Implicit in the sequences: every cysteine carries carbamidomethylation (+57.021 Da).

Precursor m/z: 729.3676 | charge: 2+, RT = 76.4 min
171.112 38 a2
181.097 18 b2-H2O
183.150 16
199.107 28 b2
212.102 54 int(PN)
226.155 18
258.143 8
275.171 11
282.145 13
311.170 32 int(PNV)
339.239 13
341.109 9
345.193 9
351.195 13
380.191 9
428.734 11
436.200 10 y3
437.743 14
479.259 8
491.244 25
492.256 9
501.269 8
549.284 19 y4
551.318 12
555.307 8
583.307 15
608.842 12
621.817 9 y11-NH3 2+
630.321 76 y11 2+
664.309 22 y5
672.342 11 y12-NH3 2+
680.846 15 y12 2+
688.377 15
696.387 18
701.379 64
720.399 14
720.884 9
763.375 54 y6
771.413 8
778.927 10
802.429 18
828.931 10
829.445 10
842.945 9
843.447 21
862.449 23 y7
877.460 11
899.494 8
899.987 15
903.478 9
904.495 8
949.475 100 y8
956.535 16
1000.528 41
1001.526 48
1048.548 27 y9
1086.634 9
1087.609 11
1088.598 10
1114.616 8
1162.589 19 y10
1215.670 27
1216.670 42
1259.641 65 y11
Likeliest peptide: PTPNVSVVDLTCR, almost certain, 99%
Formula: C61H104N18O21S
Precursor error: -9.4 ppm
Explained intensity: 47%
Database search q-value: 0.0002
Measured neutral mass: 1456.721 Da
Termini: one end was not made by the enzyme
Order not shown by the fragments: T11-R13

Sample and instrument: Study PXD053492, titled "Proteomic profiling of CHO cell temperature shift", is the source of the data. The sample under study is from Cricetulus griseus. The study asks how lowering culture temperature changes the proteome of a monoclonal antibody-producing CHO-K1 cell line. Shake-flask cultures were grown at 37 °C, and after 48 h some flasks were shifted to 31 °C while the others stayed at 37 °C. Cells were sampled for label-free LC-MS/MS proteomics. Sample details: strain: CHO-K1 (monoclonal antibody producing); material: cells; medium: SFM-II; treatment: 37 °C (no shift). Cleavage enzyme: trypsin. Acquisition: HCD on Orbitrap Eclipse.